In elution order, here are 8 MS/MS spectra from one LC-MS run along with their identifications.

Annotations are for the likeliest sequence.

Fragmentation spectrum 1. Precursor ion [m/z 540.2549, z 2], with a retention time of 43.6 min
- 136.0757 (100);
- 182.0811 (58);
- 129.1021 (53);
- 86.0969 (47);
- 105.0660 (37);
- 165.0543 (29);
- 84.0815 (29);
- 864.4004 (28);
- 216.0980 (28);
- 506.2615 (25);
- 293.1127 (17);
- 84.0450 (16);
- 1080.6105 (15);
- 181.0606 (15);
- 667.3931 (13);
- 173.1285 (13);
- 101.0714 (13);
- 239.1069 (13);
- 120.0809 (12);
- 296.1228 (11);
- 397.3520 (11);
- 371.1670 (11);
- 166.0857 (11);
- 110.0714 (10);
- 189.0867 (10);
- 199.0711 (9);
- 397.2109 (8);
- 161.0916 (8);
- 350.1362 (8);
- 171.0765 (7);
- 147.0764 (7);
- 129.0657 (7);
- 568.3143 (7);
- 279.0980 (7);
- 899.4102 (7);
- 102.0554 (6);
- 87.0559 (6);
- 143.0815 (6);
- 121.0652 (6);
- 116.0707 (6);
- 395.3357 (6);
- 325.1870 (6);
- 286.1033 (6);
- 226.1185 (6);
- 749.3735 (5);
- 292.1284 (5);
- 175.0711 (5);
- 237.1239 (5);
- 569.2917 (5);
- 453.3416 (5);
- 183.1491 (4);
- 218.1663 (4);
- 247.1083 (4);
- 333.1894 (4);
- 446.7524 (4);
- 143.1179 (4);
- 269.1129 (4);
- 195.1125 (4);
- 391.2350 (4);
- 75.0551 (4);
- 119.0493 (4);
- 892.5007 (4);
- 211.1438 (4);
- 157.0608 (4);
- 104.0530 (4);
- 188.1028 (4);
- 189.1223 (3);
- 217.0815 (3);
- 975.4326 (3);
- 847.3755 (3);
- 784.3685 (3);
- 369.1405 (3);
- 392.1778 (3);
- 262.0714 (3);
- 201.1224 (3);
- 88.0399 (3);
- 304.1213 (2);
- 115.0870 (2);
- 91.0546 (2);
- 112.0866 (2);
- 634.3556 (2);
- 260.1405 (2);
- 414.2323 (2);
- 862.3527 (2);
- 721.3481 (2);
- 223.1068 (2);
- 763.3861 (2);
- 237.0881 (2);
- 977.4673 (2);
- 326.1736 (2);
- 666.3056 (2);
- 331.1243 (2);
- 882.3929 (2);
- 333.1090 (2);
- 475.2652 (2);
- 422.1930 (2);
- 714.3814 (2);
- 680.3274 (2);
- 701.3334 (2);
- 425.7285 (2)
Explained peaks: y1 at 182.0811, y2 at 296.1228, y4 at 506.2615, y5 at 634.3556, y6 at 749.3735, y7 at 864.4004, b2 at 216.0980, b3 at 331.1243, y2-NH3 at 279.0980, y3-NH3 at 392.1778, y7-NH3 at 847.3755, y8-NH3 at 975.4326, b2-NH3 at 199.0711, a2 at 188.1028, int PLN at 325.1870, Imm-Q-NH3 at 84.0450, Imm-K-NH3 at 84.0815, Imm-L/I at 86.0969, Imm-N at 87.0559, Imm-D at 88.0399, Imm-Q at 101.0714, Imm-Y at 136.0757
Best match: SQDDKPLNY
How sure: very strong, 99%
Precursor error: +2.0 ppm

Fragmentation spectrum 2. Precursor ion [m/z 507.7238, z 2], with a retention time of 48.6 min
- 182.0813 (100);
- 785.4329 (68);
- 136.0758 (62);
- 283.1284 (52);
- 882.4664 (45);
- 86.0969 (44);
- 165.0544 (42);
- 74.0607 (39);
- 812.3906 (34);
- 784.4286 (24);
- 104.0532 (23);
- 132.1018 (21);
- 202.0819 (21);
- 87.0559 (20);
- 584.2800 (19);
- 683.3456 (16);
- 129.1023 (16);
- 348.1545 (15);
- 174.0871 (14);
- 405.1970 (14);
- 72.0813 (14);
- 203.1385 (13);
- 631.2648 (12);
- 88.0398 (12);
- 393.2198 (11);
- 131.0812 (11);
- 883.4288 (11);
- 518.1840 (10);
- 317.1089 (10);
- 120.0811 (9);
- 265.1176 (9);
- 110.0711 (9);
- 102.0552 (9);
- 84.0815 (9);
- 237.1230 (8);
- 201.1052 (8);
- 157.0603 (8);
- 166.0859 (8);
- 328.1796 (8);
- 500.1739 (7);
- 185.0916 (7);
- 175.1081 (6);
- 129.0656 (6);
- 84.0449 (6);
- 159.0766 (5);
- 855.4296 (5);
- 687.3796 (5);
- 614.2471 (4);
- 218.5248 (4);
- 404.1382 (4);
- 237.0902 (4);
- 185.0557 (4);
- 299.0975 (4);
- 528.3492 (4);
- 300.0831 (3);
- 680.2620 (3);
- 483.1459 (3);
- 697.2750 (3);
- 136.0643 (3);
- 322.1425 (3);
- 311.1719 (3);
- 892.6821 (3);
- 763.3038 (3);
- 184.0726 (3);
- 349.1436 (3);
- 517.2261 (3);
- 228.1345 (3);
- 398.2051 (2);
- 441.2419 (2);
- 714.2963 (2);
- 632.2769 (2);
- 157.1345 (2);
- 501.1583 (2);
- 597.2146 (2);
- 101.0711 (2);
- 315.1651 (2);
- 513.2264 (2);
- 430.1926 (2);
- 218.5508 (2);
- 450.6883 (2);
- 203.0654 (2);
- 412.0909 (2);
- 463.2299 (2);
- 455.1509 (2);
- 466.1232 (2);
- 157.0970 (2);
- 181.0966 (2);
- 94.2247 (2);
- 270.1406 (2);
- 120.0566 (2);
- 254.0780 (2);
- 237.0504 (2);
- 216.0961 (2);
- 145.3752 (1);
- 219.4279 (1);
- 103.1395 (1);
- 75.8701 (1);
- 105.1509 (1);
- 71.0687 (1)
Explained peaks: y1 at 182.0813, y2 at 283.1284, b2 at 202.0819, b3 at 317.1089, b4 at 404.1382, b5 at 518.1840, b6 at 631.2648, y2-H2O at 265.1176, b2-H2O at 184.0726, b2-NH3 at 185.0557, b3-H2O at 299.0975, b3-NH3 at 300.0831, b5-H2O at 500.1739, b5-NH3 at 501.1583, b6-NH3 at 614.2471, a1 at 87.0559, a2 at 174.0871, int SNL at 315.1651, int DSNL at 430.1926, Imm-T at 74.0607, Imm-L/I at 86.0969, Imm-D at 88.0398, Imm-Y at 136.0758
Best match: NSDSNLTTY
How sure: very strong, 99%
Precursor error: +2.8 ppm
Likely also present: SPRNEVEAL (2+), giving y1 at 132.1018, b2 at 185.0916, y2 at 203.1385, b5 at 584.2800, b6 at 683.3456, b7 at 812.3906, b8 at 883.4288

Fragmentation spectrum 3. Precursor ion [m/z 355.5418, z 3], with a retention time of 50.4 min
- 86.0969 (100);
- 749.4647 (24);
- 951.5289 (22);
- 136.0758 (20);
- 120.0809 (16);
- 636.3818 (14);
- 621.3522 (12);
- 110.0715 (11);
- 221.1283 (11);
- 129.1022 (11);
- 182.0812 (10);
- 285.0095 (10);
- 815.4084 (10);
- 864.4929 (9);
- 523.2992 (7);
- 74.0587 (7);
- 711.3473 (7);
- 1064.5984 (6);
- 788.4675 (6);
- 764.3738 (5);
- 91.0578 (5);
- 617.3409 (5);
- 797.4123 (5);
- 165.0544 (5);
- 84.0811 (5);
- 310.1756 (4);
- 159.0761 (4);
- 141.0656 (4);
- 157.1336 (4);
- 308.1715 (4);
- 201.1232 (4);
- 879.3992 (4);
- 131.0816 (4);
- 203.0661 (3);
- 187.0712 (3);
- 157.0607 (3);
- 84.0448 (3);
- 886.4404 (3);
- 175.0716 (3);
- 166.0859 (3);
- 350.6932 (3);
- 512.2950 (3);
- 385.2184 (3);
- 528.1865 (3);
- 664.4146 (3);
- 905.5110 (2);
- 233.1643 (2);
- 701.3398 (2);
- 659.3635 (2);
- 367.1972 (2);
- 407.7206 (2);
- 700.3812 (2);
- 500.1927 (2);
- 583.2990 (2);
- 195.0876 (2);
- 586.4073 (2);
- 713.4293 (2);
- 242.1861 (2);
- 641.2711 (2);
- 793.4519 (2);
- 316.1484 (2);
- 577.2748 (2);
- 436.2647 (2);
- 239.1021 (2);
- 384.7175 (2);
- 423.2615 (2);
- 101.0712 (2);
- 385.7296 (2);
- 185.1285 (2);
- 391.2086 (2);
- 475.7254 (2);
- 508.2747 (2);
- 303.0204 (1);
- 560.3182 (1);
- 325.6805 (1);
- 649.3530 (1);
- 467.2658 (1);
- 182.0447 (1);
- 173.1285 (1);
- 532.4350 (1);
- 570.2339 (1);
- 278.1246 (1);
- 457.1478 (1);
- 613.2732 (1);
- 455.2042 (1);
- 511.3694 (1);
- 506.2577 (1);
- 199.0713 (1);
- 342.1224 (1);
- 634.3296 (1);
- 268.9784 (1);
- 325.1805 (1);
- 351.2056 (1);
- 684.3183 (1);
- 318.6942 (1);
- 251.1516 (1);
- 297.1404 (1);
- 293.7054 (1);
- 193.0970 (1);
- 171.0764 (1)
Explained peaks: y1 at 182.0812, y2 at 239.1021, y3 at 367.1972, y4 at 523.2992, y5 at 636.3818, y5^2 at 318.6942, y6 at 749.4647, y7 at 864.4929, y8 at 951.5289, b2 at 201.1232, b3 at 316.1484, y8-H2O^2 at 467.2658, a2 at 173.1285, int SD-CO at 175.0716, int SD at 203.0661, int LIRK at 511.3694, Imm-K-NH3 at 84.0811, Imm-L/I at 86.0969, Imm-Y at 136.0758
Best match: LSDLIRKGY
How sure: very strong, 99%
Precursor error: +0.9 ppm

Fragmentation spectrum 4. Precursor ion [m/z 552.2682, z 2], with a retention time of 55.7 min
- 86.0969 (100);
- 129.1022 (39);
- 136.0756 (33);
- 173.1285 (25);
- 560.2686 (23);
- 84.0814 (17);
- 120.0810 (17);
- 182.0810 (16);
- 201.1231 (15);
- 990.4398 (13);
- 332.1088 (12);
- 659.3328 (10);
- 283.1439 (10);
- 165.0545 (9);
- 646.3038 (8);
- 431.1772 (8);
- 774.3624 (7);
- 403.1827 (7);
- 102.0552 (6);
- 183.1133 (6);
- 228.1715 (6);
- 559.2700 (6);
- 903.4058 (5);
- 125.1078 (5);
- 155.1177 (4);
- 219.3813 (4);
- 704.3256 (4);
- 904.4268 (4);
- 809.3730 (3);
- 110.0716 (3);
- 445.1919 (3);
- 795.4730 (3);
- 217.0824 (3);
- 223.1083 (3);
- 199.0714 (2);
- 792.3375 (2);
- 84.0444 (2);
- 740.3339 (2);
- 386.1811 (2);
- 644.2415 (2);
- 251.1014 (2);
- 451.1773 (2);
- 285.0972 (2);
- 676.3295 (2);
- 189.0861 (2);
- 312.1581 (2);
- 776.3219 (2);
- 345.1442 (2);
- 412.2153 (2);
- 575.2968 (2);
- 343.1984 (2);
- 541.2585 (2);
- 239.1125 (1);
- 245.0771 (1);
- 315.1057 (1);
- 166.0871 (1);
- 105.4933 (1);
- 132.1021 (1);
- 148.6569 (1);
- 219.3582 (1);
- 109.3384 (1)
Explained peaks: y1 at 182.0810, y2 at 345.1442, y4 at 560.2686, y5 at 659.3328, y6 at 774.3624, y7 at 903.4058, y8 at 990.4398, b2 at 201.1231, b4 at 445.1919, b2-H2O at 183.1133, b3-H2O at 312.1581, a2 at 173.1285, int SE-CO at 189.0861, int SE-H2O at 199.0714, int SE at 217.0824, int SY-CO at 223.1083, int VK at 228.1715, int ED at 245.0771, int SY at 251.1014, int SED at 332.1088, int DVK at 343.1984, int SEDV at 431.1772, Imm-E-H2O at 84.0444, Imm-K-NH3 at 84.0814, Imm-L/I at 86.0969, Imm-E at 102.0552, Imm-Y at 136.0756
Best match: LSEDVKSYY
How sure: very strong, 99%
Precursor error: +3.3 ppm

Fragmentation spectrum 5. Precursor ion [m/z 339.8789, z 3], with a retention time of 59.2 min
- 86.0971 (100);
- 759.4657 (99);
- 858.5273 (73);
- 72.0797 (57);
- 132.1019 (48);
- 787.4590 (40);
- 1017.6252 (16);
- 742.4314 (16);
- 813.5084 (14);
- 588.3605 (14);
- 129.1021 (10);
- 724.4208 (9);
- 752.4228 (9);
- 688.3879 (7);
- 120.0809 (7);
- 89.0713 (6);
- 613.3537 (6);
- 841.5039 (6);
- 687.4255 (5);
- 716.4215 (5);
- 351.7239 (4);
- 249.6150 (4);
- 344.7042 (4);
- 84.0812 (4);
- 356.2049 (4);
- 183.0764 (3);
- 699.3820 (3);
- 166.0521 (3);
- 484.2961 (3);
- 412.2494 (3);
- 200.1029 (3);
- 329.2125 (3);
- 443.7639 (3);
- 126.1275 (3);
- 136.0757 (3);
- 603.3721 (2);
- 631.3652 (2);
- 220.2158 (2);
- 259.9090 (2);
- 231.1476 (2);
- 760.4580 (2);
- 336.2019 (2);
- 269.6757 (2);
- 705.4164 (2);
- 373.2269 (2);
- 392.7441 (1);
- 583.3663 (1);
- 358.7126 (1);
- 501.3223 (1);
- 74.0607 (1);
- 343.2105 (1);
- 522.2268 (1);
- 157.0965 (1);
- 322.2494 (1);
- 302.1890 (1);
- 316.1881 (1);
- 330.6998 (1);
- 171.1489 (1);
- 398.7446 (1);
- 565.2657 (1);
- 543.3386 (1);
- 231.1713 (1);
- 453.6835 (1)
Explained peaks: y1 at 132.1019, y2 at 231.1713, b2 at 200.1029, b3 at 356.2049, b4 at 484.2961, b5 at 631.3652, b5^2 at 316.1881, b6 at 688.3879, b7 at 787.4590, b8^2 at 443.7639, b2-NH3 at 183.0764, b5-H2O at 613.3537, a5 at 603.3721, a7 at 759.4657, parent at 1017.6252, int GV-CO at 129.1021, int GV at 157.0965, Imm-V at 72.0797, Imm-K-NH3 at 84.0812, Imm-L/I at 86.0971, Imm-F at 120.0809
Best match: AQRKFGVVL
How sure: very strong, 99%
Precursor error: +1.7 ppm

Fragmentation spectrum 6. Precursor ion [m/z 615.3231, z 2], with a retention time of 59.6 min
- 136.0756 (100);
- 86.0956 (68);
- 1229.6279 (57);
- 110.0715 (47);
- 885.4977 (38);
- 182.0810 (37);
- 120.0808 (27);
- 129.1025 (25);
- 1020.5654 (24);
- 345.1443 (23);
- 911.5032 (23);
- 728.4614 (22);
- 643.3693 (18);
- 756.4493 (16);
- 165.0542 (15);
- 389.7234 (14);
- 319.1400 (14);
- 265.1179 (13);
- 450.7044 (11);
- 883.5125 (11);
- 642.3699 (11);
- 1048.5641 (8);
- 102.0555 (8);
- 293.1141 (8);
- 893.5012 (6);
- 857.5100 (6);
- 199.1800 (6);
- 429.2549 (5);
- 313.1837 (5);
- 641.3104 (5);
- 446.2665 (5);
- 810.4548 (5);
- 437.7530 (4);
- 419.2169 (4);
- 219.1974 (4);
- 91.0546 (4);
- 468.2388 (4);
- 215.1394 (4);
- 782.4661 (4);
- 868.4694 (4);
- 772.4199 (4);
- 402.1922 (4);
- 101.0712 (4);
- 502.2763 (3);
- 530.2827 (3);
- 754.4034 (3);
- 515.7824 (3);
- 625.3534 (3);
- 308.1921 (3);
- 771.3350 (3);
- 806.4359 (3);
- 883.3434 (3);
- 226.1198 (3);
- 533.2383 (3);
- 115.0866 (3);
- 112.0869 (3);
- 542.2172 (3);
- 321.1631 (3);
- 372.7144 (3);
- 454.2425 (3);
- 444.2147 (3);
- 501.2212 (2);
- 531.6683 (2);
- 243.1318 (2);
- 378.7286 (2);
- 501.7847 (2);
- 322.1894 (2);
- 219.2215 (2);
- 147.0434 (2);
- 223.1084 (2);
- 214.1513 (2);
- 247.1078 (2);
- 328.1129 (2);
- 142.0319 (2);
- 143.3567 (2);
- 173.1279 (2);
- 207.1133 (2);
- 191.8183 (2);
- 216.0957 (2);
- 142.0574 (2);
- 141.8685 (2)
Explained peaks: y1 at 182.0810, y2 at 345.1443, b3 at 402.1922, b4 at 530.2827, b5 at 643.3693, b5^2 at 322.1894, b6 at 756.4493, b6^2 at 378.7286, b7 at 885.4977, b8 at 1048.5641, b5-H2O at 625.3534, b5-H2O^2 at 313.1837, b7-NH3 at 868.4694, b8-H2O^2 at 515.7824, a6 at 728.4614, a8 at 1020.5654, parent at 1229.6279, int IE-CO at 215.1394, int IE at 243.1318, int EY-CO at 265.1179, int EY at 293.1141, Imm-L/I at 86.0956, Imm-E at 102.0555, Imm-R-NH3 at 112.0869, Imm-Y at 136.0756
Best match: RMNKLIEYY
How sure: very strong, 99%
Precursor error: +3.4 ppm

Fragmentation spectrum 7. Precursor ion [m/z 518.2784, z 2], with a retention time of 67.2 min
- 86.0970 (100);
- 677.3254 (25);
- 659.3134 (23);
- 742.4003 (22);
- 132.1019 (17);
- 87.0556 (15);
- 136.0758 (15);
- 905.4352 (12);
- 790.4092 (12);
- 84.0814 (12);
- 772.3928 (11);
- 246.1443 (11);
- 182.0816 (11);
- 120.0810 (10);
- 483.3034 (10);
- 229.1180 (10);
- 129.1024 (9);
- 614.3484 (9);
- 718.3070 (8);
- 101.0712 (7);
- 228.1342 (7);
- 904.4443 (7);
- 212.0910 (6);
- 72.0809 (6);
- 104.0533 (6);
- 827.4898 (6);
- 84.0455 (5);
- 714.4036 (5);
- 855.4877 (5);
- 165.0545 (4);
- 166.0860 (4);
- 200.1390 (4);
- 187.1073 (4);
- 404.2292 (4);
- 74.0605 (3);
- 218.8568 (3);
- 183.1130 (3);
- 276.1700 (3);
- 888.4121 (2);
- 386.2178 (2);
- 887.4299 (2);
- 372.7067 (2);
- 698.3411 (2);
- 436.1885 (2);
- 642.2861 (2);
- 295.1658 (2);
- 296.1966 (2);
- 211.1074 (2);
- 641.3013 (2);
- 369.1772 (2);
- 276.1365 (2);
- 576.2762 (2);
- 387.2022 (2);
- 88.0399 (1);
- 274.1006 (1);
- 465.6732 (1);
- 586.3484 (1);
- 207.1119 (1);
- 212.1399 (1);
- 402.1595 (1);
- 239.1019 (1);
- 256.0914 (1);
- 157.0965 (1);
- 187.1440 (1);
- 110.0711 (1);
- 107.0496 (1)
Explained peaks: y1 at 132.1019, y2 at 246.1443, b2 at 276.1700, b3 at 404.2292, b5 at 576.2762, b6 at 677.3254, b7 at 790.4092, b8 at 904.4443, y2-H2O at 228.1342, y2-NH3 at 229.1180, b3-H2O at 386.2178, b3-NH3 at 387.2022, b6-H2O at 659.3134, b7-H2O at 772.3928, b8-NH3 at 887.4299, int DGT-H2O at 256.0914, int DGT at 274.1006, int FQ at 276.1365, int QDGT at 402.1595, Imm-T at 74.0605, Imm-Q-NH3 at 84.0455, Imm-K-NH3 at 84.0814, Imm-L/I at 86.0970, Imm-N at 87.0556, Imm-D at 88.0399, Imm-Q at 101.0712, Imm-F at 120.0810
Best match: KFQDGTLNL
How sure: very strong, 99%
Precursor error: +2.5 ppm

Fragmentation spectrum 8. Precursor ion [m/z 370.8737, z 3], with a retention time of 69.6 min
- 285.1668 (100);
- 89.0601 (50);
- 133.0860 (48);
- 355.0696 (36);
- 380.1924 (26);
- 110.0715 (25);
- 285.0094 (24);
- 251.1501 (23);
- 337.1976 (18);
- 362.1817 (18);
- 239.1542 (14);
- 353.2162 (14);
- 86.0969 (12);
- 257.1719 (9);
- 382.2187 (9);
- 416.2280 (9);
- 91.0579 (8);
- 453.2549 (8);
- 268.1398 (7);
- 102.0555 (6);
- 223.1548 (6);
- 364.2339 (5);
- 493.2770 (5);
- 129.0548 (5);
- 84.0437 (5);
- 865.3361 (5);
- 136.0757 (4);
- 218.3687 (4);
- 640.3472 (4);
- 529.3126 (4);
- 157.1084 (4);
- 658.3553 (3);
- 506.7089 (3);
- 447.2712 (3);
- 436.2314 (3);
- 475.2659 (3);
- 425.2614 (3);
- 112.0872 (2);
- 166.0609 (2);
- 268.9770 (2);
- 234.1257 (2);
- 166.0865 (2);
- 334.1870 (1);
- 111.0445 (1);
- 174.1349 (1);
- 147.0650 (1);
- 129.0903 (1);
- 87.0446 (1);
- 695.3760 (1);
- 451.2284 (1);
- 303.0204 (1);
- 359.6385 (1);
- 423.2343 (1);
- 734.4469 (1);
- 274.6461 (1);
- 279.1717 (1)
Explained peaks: y1 at 166.0865, y2 at 279.1717, y3 at 416.2280, y4 at 529.3126, y5 at 658.3553, b2 at 285.1668, b3 at 382.2187, b4 at 453.2549, b6 at 695.3760, y5-H2O at 640.3472, b2-NH3 at 268.1398, b4-NH3 at 436.2314, a2 at 257.1719, a4 at 425.2614, int ELH-H2O at 362.1817, int LHL at 364.2339, int ELH at 380.1924, int AELH at 451.2284, int ELHL at 493.2770, Imm-E-H2O at 84.0437, Imm-L/I at 86.0969, Imm-E at 102.0555, Imm-H at 110.0715, Imm-R-NH3 at 112.0872
Best match: RQPAELHLF
How sure: very strong, 99%
Precursor error: +1.0 ppm

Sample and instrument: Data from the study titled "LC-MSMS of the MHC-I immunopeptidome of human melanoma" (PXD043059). Origin (species): Homo sapiens. The sample: extract: MHC class I immunoprecipitated peptides. The analysis was done without digesting the sample with a protease. The instrument was orbitrap.